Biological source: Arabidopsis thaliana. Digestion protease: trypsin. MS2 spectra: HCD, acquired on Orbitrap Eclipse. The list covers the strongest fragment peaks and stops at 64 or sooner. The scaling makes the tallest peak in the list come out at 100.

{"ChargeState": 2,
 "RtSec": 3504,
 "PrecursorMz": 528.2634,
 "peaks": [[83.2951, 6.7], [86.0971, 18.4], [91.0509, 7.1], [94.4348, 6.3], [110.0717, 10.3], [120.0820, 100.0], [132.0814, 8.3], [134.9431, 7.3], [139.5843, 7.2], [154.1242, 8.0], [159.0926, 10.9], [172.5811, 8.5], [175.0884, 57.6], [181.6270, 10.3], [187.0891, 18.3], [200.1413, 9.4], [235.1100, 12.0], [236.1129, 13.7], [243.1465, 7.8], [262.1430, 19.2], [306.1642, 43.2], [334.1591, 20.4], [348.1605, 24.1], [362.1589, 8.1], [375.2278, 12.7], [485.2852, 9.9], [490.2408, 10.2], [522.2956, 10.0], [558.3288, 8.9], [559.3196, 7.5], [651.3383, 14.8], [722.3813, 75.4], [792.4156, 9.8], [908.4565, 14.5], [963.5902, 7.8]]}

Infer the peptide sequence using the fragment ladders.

Precursor (2+) at m/z 528.2634: neutral mass 1054.512 Da.

With water plus a proton (19.018) as the starting point, the y ladder from the C-terminus reads:
y2 262.1430: +243.1252 = a gap that could be D + K, or R + S
y3 375.2278: +113.0848 = L/I
y4 522.2956: +147.0678 = F
y5 651.3383: +129.0427 = E
y6 722.3813: +71.0430 = A
y7 908.4565: +186.0752 = W
From the final y ion to the full peptide (MH+): 147.06 = F

Together the steps give FWAEFL<gap 243.1252>, with each open stretch written as its mass. Leu and Ile weigh the same, so both are written L.

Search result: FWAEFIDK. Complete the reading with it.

243.1252 Da is DK, whose residues add up to 243.122.
The peptide's calculated mass is 1054.512 Da.

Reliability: 99%
Interpreted peaks: {"F immonium": 120.0820, "y6": 722.3813, "a2": 306.1642, "int AEF": 348.1605, "b2": 334.1591, "y2": 262.1430, "L/I immonium": 86.0971, "y5": 651.3383, "y7": 908.4565, "y3": 375.2278, "W immonium": 159.0926, "y4": 522.2956}